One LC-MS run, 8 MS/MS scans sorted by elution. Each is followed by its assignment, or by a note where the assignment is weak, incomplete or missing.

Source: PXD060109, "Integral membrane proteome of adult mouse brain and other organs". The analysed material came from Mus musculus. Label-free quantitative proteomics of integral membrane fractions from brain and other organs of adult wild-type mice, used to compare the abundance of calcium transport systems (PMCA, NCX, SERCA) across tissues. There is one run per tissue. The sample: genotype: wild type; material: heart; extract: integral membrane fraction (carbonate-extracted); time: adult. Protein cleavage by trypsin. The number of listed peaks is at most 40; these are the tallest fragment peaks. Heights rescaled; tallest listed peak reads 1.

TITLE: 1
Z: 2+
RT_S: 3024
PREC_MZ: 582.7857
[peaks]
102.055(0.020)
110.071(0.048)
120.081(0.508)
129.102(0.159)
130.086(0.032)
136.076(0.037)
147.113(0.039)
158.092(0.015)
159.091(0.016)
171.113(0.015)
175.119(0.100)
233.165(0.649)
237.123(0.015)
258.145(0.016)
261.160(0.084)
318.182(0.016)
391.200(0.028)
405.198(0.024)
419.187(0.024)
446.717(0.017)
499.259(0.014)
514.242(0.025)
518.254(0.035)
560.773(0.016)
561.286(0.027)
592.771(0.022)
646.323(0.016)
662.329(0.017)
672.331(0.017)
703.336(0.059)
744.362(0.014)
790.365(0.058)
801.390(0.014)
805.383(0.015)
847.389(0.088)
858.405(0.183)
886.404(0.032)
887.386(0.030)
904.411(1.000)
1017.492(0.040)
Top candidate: FIGGSGQVS(fo)ER 85%
Modified residues: formylation on S9; Observed mass: 1163.557 Da
Explained peaks: {"y9": 904.41, "a2": 233.17, "imm(F)": 120.08, "y1": 175.12, "y8": 847.39, "b2": 261.16, "y6": 703.34, "y7": 790.37, "y10": 1017.49, "y4": 518.25, "y9-H2O": 886.40, "y9-NH3": 887.39, "y3": 419.19, "imm(E)": 102.06, "b3": 318.18, "y1-NH3": 158.09, "internal IG": 171.11}

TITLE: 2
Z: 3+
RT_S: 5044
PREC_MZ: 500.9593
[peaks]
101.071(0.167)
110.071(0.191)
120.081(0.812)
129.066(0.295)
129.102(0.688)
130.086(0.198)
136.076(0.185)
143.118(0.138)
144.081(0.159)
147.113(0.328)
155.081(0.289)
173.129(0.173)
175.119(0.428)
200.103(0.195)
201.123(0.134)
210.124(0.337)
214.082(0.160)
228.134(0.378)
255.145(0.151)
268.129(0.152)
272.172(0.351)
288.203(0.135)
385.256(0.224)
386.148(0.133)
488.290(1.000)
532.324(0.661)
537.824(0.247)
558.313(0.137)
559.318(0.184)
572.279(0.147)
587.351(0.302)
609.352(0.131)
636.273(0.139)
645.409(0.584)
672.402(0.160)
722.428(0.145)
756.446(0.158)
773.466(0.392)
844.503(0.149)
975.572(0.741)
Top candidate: AGAGAVVPK(fo)LSHLPR 90%
Modified residues: formylation on K9; Observed mass: 1499.856 Da
Explained peaks: {"y8++": 488.29, "y8": 975.57, "y1": 175.12, "internal GAV": 228.13, "y2": 272.17, "b2": 129.07, "y9++": 537.82, "y3": 385.26, "b3": 200.10, "imm(H)": 110.07, "a2": 101.07, "y2-NH3": 255.15, "y6": 722.43, "y5": 609.35}

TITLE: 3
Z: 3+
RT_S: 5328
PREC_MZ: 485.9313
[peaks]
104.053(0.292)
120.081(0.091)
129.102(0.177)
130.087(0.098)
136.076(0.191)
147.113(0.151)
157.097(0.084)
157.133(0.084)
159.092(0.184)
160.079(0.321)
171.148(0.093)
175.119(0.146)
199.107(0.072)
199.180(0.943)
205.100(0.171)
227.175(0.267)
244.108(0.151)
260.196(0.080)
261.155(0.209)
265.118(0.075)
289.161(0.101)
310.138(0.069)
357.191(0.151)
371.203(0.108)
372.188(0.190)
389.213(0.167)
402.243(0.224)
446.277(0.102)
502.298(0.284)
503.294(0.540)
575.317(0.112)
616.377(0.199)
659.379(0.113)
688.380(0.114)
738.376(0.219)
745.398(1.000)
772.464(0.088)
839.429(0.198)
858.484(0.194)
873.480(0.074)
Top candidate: VGVPTET(fo)GALTLNR 80%
Observed mass: 1454.772 Da
Explained peaks: {"y4": 503.29, "y3": 402.24, "y5": 616.38, "a2": 129.10, "y1": 175.12, "y2": 289.16, "b2": 157.10, "y8": 873.48}

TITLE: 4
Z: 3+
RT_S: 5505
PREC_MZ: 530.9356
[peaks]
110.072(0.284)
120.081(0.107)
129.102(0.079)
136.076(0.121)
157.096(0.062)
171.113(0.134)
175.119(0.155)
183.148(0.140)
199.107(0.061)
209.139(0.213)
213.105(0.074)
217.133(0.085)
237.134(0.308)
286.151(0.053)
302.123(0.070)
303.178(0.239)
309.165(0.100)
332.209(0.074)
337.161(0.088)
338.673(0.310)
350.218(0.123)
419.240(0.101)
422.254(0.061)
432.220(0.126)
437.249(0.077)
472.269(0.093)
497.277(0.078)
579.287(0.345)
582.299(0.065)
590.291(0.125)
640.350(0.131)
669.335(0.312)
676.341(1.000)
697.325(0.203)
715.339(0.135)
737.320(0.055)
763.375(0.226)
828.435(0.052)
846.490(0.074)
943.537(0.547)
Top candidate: HVISYS(fo)LSPFEQR 90%
Modified residues: formylation on S6; Observed mass: 1589.785 Da
Explained peaks: {"y5": 676.34, "y4": 579.29, "y5++": 338.67, "b2": 237.13, "imm(H)": 110.07, "y2": 303.18, "y6": 763.38, "a2": 209.14, "b6-H2O": 697.33, "y1": 175.12, "b6": 715.34, "y3": 432.22, "b3": 350.22, "imm(Y)": 136.08, "imm(F)": 120.08, "b4-H2O": 419.24, "b4": 437.25, "b3-H2O": 332.21, "b5-H2O": 582.30, "y2-NH3": 286.15}

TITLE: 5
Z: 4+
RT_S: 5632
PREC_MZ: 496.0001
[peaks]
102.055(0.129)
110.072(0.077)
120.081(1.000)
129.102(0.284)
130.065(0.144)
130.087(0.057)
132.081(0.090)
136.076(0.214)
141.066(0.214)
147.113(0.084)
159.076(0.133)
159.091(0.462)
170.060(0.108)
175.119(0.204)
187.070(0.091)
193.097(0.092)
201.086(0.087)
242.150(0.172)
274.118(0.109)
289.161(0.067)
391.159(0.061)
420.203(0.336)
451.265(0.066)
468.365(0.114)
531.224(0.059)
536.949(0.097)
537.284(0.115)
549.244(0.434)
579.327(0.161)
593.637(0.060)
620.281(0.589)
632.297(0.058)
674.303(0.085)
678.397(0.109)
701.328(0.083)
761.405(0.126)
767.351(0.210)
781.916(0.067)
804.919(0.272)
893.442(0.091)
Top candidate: ADWSSLS(fo)RDEKVQLYR 15%; else ADWSS(fo)LSRDEKVQLYR 15%
Observed mass: 1979.971 Da
Explained peaks under the best match: {"imm(W)": 159.09, "y13++": 804.92, "imm(Y)": 136.08, "y1": 175.12, "y4": 579.33, "a2": 159.08, "imm(E)": 102.06, "y12++": 761.41, "y13+++ 13C": 537.28, "y5": 678.40, "y13+++": 536.95, "b2": 187.07, "y3": 451.27}

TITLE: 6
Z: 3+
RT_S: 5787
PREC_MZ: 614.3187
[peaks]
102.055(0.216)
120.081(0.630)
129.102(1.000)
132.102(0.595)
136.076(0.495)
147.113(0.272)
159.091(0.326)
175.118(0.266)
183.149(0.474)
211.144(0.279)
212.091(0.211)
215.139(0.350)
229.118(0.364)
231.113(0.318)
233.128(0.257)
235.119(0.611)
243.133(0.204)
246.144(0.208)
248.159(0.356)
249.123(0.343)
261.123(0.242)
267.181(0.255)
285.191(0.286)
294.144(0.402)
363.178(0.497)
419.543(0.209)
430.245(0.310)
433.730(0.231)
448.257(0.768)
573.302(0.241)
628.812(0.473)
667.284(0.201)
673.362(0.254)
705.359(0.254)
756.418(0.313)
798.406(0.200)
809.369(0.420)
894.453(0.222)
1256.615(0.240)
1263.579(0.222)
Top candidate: KK(fo)YPYWPHQPIENL 30%; else (fo)-KKYPYWPHQPIENL 10%
Observed mass: 1839.934 Da
Explained peaks under the best match: {"b3": 448.26, "y1": 132.10, "internal PHQ": 363.18, "imm(Y)": 136.08, "b9++": 628.81, "internal PYWPHQ": 809.37, "y2-NH3": 229.12, "imm(W)": 159.09, "b3-H2O": 430.25, "b2": 285.19, "b2-H2O": 267.18, "b9": 1256.62, "b6": 894.45, "imm(E)": 102.06, "y2": 246.14, "b12++": 798.41}

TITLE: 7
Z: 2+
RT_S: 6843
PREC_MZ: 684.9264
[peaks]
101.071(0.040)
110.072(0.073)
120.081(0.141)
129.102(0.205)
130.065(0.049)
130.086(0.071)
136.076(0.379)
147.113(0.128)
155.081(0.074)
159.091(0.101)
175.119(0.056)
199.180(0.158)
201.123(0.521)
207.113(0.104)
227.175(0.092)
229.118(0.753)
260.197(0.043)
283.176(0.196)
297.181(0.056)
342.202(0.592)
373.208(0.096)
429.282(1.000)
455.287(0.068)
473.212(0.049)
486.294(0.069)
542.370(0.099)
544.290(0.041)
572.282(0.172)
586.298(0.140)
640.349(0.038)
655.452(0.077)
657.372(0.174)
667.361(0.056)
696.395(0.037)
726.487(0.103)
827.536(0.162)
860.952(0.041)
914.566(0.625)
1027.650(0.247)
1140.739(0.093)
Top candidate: DILISTALIPGKK 99%
Modified residues: none; Observed mass: 1367.838 Da
Explained peaks: {"y4": 429.28, "b2": 229.12, "y9": 914.57, "b3": 342.20, "a2": 201.12, "y10": 1027.65, "y1-H2O": 129.10, "internal PGK": 283.18, "y8": 827.54, "internal IL-CO": 199.18, "y1": 147.11, "y7": 726.49, "y5": 542.37, "internal ISTA": 373.21, "y11": 1140.74, "internal IL": 227.18, "y6": 655.45, "internal PG": 155.08, "y1-NH3": 130.09, "b4": 455.29, "b7-H2O": 696.40}

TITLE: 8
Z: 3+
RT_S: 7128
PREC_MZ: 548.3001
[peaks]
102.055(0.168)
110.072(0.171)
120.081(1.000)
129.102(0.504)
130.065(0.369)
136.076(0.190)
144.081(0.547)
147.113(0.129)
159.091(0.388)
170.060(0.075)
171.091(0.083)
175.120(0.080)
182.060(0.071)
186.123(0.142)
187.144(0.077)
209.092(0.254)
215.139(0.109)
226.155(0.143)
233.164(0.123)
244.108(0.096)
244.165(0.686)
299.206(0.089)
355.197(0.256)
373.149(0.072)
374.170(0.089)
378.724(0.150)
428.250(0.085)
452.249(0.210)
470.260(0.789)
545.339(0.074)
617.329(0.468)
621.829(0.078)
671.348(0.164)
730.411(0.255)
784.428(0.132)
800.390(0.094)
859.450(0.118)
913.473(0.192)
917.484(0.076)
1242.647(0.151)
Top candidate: IGKLEGWELFPT(fo)PK 90%
Modified residues: formylation on T12; Observed mass: 1641.878 Da
Explained peaks: {"imm(F)": 120.08, "y4": 470.26, "y2": 244.17, "y1-H2O": 129.10, "y5": 617.33, "imm(W)": 159.09, "y3-H2O": 355.20, "y6": 730.41, "y4-H2O": 452.25, "b8": 913.47, "imm(E)": 102.06, "y2-H2O": 226.16, "internal GK": 186.12, "b7": 784.43, "y1": 147.11, "y7": 859.45, "internal GW": 244.11, "internal FPT(fo)": 374.17, "b3": 299.21, "internal GKLE": 428.25, "internal EGW": 373.15}